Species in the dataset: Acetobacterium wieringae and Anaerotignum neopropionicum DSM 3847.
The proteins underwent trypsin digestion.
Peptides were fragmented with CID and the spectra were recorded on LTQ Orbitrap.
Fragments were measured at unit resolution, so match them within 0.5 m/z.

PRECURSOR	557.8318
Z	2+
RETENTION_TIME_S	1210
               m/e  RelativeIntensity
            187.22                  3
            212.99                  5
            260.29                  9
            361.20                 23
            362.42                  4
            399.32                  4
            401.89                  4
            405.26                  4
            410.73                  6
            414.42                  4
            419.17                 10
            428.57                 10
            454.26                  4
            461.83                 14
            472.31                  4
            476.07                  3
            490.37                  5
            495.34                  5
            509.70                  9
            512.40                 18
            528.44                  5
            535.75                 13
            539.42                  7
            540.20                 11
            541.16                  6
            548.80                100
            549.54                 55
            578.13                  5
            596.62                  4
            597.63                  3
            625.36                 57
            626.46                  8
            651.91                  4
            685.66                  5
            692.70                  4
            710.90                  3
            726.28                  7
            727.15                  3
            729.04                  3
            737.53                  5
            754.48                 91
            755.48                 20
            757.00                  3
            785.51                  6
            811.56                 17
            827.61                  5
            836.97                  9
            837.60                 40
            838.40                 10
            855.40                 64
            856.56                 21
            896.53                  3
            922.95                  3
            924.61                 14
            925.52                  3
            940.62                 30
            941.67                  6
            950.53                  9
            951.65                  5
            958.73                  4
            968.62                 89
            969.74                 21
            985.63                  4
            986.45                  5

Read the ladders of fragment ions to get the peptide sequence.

Since the precursor at m/z 557.8318 has charge 2+, its neutral mass is 1113.649 Da.

Take water plus a proton (19.018) as the start and read the y series from the C-terminus:
y2 260.29: +241.27 = a gap consistent with K/Q + L/I
y3 361.20: +100.91 = T
y4 490.37: +129.17 = E
y? 958.73: +468.36 = a gap (residues unknown)
Difference between MH+ and the last y ion: 155.93 = R

The b series is read from the N-terminus and starts from a proton (1.007):
b? 399.32: +398.31 = a gap (residues unknown)
b? 512.40: +113.08 = L/I
b? 625.36: +112.96 = L/I
b? 754.48: +129.12 = E
b? 855.40: +100.92 = T
b? 968.62: +113.22 = L/I
(MH+ - H2O) less the final b ion: 128.03 = K/Q

Joining the ladders at b 399.32 and y 958.73: 242.39 = a gap consistent with E + L/I, or K/Q + N

So far the sequence reads R[242.39]LLETL(K/Q), with masses in place of the unread parts. Leu and Ile weigh the same, so both are written L.

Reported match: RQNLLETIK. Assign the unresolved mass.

- QN: calculated 242.102, observed 242.39
Total: 1113.651 Da calculated, 1113.649 Da from the precursor.

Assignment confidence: 99%
Fragment annotation: [(260.29, "y2"), (361.20, "y3"), (490.37, "y4"), (958.73, "y8"), (399.32, "b3"), (512.40, "b4"), (625.36, "b5"), (754.48, "b6"), (855.40, "b7"), (428.57, "b7 2+"), (968.62, "b8"), (472.31, "y4-H2O"), (495.34, "b4-NH3"), (737.53, "b6-NH3"), (837.60, "b7-H2O"), (950.53, "b8-H2O"), (940.62, "y8-H2O or a8"), (548.80, "prec-H2O 2+"), (626.46, "b5 isotope"), (755.48, "b6 isotope"), (856.56, "b7 isotope"), (969.74, "b8 isotope")]